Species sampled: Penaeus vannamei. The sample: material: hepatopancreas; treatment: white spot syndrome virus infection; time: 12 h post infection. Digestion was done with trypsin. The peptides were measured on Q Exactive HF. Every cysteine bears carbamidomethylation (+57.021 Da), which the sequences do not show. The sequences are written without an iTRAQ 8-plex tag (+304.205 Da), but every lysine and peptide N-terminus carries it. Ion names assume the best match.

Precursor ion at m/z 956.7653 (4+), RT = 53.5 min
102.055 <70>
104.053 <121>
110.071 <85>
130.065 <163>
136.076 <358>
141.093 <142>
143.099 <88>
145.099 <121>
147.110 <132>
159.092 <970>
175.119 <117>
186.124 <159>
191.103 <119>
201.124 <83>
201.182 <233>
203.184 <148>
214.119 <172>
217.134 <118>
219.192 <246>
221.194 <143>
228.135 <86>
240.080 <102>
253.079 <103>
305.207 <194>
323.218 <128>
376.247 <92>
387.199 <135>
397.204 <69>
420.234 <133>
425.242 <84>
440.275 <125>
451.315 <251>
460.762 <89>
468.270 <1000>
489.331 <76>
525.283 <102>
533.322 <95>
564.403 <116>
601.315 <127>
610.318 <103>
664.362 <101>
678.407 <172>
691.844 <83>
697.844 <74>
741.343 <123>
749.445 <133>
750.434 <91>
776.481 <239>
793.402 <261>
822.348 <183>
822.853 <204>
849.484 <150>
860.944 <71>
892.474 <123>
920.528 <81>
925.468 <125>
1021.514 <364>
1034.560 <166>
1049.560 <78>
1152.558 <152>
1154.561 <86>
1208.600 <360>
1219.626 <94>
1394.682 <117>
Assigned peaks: 451.315 = y1 +K, 564.403 = y2 +I, 776.481 = y4 +PD, 1034.560 = y13^2, 376.247 = b1 +A, 489.331 = b2 +I, 849.484 = b5 +CTV, 920.528 = b6 +A, 1049.560 = b7 +E, 1219.626 = b9-18, 102.055 = immonium E, 104.053 = immonium M, 136.076 = immonium Y, 159.092 = immonium W
Best hit: AICTVAETSYAWVGDDAMEIQKPDIK
Estimated probability: 0.90
Alternatives: -
Mods: only the fixed ones
Calculated mass: 3822.9940 Da
Matched intensity: 27%
Bonds covered: 9 of 25
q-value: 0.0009
Protein's organism: Penaeus vannamei
Precursor neutral mass: 3823.032 Da